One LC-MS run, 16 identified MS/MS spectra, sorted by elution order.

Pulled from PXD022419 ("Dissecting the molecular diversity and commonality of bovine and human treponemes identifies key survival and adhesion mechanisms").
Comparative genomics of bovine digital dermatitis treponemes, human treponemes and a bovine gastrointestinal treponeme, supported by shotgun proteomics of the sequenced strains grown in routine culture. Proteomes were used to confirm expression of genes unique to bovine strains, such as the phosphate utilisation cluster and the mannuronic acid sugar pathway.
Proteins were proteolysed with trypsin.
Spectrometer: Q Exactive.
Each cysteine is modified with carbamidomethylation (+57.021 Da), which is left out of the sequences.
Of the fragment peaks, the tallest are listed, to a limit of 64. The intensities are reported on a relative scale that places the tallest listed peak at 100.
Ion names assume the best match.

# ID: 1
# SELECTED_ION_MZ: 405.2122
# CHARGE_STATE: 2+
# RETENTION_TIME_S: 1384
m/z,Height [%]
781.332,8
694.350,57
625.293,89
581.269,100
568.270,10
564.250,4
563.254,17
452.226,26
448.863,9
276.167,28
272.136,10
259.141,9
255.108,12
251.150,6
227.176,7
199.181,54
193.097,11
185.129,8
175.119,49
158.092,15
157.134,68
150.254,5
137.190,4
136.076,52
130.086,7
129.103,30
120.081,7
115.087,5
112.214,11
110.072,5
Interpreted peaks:
625.293,y5
157.134,a2
136.076,immonium Y
175.119,y1
276.167,y2
158.092,y1-NH3
568.270,y4
259.141,y2-NH3
185.129,b2
Candidate sequences:
- ALGYETR: 95%

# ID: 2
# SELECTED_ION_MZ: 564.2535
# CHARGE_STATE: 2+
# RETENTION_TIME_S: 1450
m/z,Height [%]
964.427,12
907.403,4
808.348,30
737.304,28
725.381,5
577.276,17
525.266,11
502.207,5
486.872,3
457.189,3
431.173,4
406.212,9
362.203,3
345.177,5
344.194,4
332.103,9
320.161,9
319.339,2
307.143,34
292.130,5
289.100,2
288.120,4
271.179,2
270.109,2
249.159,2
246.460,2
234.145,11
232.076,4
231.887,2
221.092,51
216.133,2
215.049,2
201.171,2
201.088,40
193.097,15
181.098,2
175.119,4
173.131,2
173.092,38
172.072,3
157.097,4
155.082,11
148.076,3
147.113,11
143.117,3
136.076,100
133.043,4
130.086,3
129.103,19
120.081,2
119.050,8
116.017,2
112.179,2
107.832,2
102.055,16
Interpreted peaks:
136.076,immonium Y
221.092,b2
307.143,y2
808.348,y7
737.304,y6
129.103,y1-H2O
577.276,y5
193.097,a2
964.427,y9
147.113,y1
320.161,b3
332.103,int(CGN)
406.212,y3
157.097,int(GV)
232.076,int(AC)
133.043,immonium C(cam)
431.173,int(CGNV)
172.072,int(GN)
130.086,y1-NH3
Candidate sequences:
- YGVACGNVCK: 99%

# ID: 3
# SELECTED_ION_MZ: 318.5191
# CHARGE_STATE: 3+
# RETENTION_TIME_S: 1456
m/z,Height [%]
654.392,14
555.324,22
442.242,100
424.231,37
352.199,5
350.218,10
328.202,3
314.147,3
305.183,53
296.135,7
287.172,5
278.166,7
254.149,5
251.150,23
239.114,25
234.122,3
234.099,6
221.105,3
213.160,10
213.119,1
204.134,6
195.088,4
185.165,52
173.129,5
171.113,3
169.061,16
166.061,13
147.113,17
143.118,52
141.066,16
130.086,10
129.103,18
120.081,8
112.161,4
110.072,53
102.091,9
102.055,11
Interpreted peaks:
442.242,y4
110.072,immonium H
305.183,y3
143.118,int(GI-CO)
185.165,int(IV-CO)
424.231,y4-H2O
239.114,int(HT)
251.150,int(IH)
555.324,y5
129.103,y1-H2O
147.113,y1
169.061,b2-H2O
654.392,y6
102.055,a1
213.160,int(IV)
350.218,int(VIH)
130.086,y1-NH3
296.135,int(HTG)
278.166,y5^2
204.134,y2
352.199,int(IHT)
287.172,y3-H2O
171.113,int(GI)
221.105,int(HT-H2O)
Candidate sequences:
- EGIVIHTGK: 99%

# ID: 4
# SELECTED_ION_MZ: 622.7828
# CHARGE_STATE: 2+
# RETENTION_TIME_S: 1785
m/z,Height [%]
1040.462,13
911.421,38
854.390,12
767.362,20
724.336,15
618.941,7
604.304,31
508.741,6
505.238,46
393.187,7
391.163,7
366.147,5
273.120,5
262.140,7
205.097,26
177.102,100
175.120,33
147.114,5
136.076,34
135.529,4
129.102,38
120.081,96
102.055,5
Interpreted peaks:
177.102,a2
120.081,immonium F
505.238,y4
911.421,y8
136.076,immonium Y
175.120,y1
604.304,y5
205.097,b2
767.362,y6
1040.462,y9
854.390,y7
391.163,b4
273.120,y2-NH3
102.055,immonium E
Candidate sequences:
- GFEGSYVSQDR: 99%

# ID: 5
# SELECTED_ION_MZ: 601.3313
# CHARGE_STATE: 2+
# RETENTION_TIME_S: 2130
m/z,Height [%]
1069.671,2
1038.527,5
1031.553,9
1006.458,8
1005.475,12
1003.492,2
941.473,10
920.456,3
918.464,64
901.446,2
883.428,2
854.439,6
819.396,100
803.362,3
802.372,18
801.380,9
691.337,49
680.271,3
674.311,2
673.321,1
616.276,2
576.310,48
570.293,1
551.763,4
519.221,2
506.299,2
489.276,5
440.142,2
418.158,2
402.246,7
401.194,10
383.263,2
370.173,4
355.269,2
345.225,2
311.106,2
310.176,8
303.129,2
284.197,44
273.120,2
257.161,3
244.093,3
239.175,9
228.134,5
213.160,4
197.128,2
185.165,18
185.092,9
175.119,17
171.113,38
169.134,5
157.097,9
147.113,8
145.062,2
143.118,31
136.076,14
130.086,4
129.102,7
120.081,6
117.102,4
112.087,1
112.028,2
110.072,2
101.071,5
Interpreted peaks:
819.396,y8
918.464,y9
691.337,y7
576.310,y6
284.197,b3
171.113,b2
143.118,a2
185.165,int(LV-CO)
802.372,y8-NH3
175.119,y1
401.194,y8-H2O^2
1031.553,y10
801.380,y8-H2O
402.246,y4
101.071,immonium Q
228.134,int(VQ)
489.276,y5
213.160,int(LV)
244.093,int(QD)
257.161,y2-NH3
345.225,y3
145.062,int(SG)
418.158,int(QDSS)
303.129,int(SSGA)
901.446,y9-NH3
355.269,a4
383.263,b4
674.311,y7-NH3
673.321,y7-H2O
112.087,immonium R-NH3
Candidate sequences:
- GLLVQDSSGAVR: 99%

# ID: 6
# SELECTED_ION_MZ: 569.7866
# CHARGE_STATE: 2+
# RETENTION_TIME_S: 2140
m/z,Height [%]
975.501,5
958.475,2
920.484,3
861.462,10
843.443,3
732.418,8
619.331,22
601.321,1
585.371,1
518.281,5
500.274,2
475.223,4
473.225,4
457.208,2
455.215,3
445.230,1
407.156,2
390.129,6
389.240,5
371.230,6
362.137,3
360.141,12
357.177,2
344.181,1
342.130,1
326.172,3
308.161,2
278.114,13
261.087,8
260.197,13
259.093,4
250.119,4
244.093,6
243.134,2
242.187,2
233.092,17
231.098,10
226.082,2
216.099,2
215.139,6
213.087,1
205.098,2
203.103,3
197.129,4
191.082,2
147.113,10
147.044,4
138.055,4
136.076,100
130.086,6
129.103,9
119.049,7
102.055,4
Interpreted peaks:
136.076,immonium Y
619.331,y5
260.197,y2
278.114,b2
360.141,int(TEE)
861.462,y7
147.113,y1
231.098,int(TE)
129.103,y1-H2O
732.418,y6
261.087,b2-NH3
371.230,y3-H2O
390.129,b3-NH3
130.086,y1-NH3
215.139,int(LT)
244.093,int(NE)
975.501,y8
389.240,y3
518.281,y4
250.119,a2
473.225,int(ELTE)
197.129,int(LT-H2O)
259.093,int(EE)
102.055,immonium E
843.443,y7-H2O
203.103,int(TE-CO)
326.172,int(ELT-H2O)
500.274,y4-H2O
216.099,int(NE-CO)
407.156,b3
958.475,y8-NH3
226.082,int(NE-H2O)
243.134,int(EL)
357.177,int(NEL)
242.187,y2-H2O
344.181,int(ELT)
213.087,int(TE-H2O)
342.130,int(TEE-H2O)
601.321,y5-H2O
Candidate sequences:
- YNELTEELK: 99%

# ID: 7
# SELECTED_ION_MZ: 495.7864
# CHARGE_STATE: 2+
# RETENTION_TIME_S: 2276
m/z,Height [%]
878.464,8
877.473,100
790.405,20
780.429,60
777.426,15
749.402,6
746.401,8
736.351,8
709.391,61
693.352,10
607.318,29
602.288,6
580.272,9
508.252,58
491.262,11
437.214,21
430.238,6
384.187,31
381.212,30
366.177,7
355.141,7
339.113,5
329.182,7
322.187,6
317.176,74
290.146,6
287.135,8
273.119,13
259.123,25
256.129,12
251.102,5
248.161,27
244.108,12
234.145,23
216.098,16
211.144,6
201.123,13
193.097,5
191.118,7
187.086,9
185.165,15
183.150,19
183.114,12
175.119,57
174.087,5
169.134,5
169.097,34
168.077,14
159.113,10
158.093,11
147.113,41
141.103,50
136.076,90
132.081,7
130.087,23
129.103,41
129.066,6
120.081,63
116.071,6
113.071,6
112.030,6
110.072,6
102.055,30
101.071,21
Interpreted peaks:
877.473,y8
120.081,immonium F
709.391,y6
780.429,y7
147.113,y1
129.103,y1-H2O
384.187,int(PASQ)
381.212,y3
234.145,y2
130.087,y1-NH3
101.071,immonium Q
183.150,a2
256.129,int(PAS)
287.135,int(ASQ)
329.182,int(SQI)
211.144,b2
430.238,y8-H2O^2
Candidate sequences:
- IPASQIFSK: 98%

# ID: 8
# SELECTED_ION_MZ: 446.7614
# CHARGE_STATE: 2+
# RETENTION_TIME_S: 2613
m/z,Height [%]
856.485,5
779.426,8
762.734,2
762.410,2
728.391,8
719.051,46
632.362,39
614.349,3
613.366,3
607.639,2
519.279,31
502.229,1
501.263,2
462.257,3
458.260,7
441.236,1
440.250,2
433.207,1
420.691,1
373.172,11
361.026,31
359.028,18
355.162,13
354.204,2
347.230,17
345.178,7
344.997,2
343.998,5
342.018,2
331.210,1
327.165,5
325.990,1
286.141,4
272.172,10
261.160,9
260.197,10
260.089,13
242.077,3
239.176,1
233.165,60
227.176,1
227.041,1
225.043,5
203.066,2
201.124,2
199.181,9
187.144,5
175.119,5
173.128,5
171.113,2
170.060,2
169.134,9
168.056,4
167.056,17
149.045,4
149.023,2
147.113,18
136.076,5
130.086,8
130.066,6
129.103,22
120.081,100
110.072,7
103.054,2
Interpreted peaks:
120.081,immonium F
233.165,a2
632.362,y6
519.279,y5
129.103,y1-H2O
147.113,y1
347.230,y3
260.089,int(GDS)
373.172,int(IGDS)
260.197,y2
261.160,b2
779.426,y7
130.086,y1-NH3
173.128,int(SL-CO)
286.141,int(IGD)
242.077,int(GDS-H2O)
614.349,y6-H2O
462.257,y4
203.066,int(DS)
171.113,int(IG)
201.124,int(SL)
501.263,y5-H2O
762.410,y7-NH3
433.207,int(FIGD)
Candidate sequences:
- LFIGDSLK: 99%

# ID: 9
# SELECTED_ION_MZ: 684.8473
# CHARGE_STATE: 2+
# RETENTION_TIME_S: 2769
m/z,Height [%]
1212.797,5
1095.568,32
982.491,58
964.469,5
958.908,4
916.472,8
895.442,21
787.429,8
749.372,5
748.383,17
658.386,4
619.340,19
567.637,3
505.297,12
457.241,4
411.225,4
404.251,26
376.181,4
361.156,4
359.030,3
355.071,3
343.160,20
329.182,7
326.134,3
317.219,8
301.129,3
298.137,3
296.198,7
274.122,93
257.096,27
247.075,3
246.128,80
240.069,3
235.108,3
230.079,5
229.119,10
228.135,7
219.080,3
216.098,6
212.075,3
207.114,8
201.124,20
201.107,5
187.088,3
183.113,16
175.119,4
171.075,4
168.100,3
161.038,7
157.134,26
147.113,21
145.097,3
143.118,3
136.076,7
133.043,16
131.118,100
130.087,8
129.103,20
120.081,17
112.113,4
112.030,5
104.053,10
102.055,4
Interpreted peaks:
274.122,b2
246.128,a2
982.491,y9
1095.568,y10
404.251,y4
147.113,y1
895.442,y8
201.124,int(IS)
129.103,y1-H2O
619.340,y6
120.081,immonium F
748.383,y7
183.113,int(IS-H2O)
133.043,immonium C(cam)
505.297,y5
317.219,y3
207.114,int(SF-CO)
130.087,y1-NH3
216.098,int(NT)
964.469,y9-H2O
361.156,int(CIS)
102.055,immonium E
235.108,int(SF)
Candidate sequences:
- LCISFENTSGLK: 99%

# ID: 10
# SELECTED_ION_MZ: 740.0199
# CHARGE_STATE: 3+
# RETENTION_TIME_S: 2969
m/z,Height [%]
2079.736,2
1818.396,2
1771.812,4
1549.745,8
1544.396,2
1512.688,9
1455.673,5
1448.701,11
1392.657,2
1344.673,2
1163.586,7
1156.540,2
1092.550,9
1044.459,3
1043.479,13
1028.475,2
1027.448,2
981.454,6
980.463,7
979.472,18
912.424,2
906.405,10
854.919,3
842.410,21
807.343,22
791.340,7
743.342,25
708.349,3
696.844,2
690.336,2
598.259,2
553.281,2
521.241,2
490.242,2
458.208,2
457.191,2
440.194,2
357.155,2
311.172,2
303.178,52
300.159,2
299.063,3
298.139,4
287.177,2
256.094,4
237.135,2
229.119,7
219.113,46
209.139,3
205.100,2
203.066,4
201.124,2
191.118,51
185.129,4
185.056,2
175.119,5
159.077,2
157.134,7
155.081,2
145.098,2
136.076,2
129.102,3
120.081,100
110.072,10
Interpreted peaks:
120.081,immonium F
303.178,y2
191.118,a2
219.113,b2
743.342,y7-CH4SO
807.343,y7
842.410,b9-H2O
979.472,y9-CH4SO
1043.479,y9
1448.701,y14-CH4SO
110.072,immonium H
906.405,y8
1092.550,y10-CH4SO
1512.688,y14
1549.745,y15-CH4SO
229.119,int(LD)
157.134,int(AL-CO)
1163.586,y11-CH4SO
175.119,y1
1455.673,y13
185.129,int(AL)
1771.812,y17
203.066,int(DS)
209.139,int(HV-CO)
159.077,int(SA)
201.124,int(LD-CO)
185.056,int(DS-H2O)
237.135,int(HV)
357.155,int(GPMA)
155.081,int(GP)
1156.540,y10
Candidate sequences:
- FALDSATGPMALHVGANM[Oxidation]DQR: 99%

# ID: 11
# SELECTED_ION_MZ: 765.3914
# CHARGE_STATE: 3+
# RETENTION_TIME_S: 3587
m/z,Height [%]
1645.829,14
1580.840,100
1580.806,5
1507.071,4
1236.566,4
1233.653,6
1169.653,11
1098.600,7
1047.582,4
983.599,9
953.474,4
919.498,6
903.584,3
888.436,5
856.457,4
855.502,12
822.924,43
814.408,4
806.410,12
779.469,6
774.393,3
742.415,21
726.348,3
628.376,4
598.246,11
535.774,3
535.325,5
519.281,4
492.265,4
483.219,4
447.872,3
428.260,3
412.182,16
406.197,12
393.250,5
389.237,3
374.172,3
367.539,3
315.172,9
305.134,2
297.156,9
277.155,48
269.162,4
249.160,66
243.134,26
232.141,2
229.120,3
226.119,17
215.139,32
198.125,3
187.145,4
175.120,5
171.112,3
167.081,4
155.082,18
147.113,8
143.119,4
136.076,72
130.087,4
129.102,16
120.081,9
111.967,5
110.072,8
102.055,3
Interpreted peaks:
1580.840,y16-CH4SO
136.076,immonium Y
249.160,a2
277.155,b2
822.924,y16^2
742.415,y7-CH4SO
226.119,int(PGA)
412.182,int(PGAAD)
806.410,y7
855.502,y8-CH4SO
406.197,int(YIE)
983.599,y9-CH4SO
297.156,int(PGAA)
1233.653,y11
919.498,y8
888.436,y17^2
175.120,y1
628.376,y6-CH4SO
1047.582,y9
814.408,y16-NH3^2
492.265,y4
483.219,int(PGAADA)
519.281,b4
374.172,int(IEM)
774.393,y15^2
428.260,y4-CH4SO
102.055,immonium E
232.141,y2
Candidate sequences:
- IYIEMPGAADADKINSIIM[Oxidation]GR: 99%

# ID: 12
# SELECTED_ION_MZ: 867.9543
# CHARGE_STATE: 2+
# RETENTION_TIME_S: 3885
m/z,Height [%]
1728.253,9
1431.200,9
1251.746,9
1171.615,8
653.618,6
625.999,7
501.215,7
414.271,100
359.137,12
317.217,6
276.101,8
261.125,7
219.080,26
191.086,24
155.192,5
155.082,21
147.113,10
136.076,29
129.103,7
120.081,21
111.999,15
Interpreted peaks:
414.271,y4
219.080,b2
191.086,a2
155.082,b2-CH4SO
120.081,immonium F
359.137,b4-H2O
147.113,y1
276.101,b3
501.215,int(LEEE)
129.103,y1-H2O
317.217,y3
Candidate sequences:
- M[Oxidation]AGTAFLEEELLPGLK: 90%

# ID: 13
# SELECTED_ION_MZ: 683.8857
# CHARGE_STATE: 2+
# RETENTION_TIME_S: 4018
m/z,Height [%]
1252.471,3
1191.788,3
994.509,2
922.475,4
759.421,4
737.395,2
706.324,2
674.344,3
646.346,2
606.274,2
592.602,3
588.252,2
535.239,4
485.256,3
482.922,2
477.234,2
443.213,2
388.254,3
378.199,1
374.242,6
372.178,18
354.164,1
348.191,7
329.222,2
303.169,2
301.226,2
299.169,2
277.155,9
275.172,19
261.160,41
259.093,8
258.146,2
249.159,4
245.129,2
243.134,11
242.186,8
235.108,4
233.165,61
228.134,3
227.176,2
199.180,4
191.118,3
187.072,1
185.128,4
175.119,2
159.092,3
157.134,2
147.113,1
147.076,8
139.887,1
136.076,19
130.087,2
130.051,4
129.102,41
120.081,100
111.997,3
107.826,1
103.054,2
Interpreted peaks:
120.081,immonium F
233.165,a2
261.160,b2
136.076,immonium Y
275.172,y2
372.178,int(LEE)
243.134,int(LE)
277.155,int(YL)
242.186,int(LK)
147.076,y1
259.093,int(EE)
348.191,int(LAY)
374.242,b3
759.421,y6
249.159,int(YL-CO)
185.128,int(LA)
235.108,int(AY)
130.051,y1-NH3
922.475,y7
199.180,int(LL-CO)
535.239,int(YLEE)
388.254,y3
485.256,int(LEEL)
646.346,y5
157.134,int(LA-CO)
227.176,int(LL)
477.234,int(AYLE)
258.146,y2-NH3
354.164,int(LEE-H2O)
Candidate sequences:
- FLLAYLEELKQ: 99%

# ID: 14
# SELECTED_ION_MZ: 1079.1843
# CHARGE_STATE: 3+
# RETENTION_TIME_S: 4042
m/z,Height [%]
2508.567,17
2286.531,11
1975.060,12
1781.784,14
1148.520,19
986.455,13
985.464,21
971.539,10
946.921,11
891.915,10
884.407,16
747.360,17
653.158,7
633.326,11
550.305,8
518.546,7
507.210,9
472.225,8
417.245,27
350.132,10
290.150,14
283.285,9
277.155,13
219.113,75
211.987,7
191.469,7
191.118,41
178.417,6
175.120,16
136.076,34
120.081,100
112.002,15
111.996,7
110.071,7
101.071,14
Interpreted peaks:
120.081,immonium F
219.113,b2
191.118,a2
136.076,immonium Y
417.245,y3
985.464,y8
1148.520,y9
747.360,y6
884.407,y7
175.120,y1
1781.784,y15
290.150,b3
101.071,immonium Q
277.155,int(LY)
946.921,y16-NH3^2
633.326,y5
350.132,int(FSD)
110.071,immonium H
Candidate sequences:
- FAAQGFSDLYILQGGLNEYYTHNTDLER: 90%

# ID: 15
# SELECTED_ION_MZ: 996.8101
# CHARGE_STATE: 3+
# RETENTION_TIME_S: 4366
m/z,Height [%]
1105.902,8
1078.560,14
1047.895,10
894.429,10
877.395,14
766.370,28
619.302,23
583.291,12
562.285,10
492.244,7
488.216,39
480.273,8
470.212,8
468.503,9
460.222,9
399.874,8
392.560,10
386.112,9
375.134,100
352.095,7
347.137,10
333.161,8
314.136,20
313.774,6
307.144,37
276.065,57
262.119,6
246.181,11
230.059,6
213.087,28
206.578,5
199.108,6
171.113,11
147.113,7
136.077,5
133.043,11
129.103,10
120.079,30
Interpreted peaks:
375.134,b3
276.065,b2
488.216,b4
120.079,immonium F
766.370,y8
619.302,y7
1078.560,y11
877.395,y9-NH3
583.291,b5-H2O
133.043,a1
246.181,y2
347.137,a3
562.285,y6
894.429,y9
129.103,y1-H2O
460.222,a4
470.212,b4-H2O
147.113,y1
262.119,int(FN)
Candidate sequences:
- CDVLIQNCLFNNASNFAIQFGGSGDVK: 90%

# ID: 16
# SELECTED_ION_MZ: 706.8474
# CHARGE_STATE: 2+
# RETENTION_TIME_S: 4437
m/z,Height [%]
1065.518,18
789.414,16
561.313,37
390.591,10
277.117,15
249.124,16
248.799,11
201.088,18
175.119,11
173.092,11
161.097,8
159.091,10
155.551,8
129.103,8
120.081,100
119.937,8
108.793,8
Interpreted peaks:
120.081,immonium F
561.313,y4
201.088,b2
1065.518,y8
249.124,int(FE-CO)
789.414,y6
277.117,int(FE)
173.092,a2
175.119,y1
159.091,immonium W
Candidate sequences:
- EAFEFIDWLSR: 99%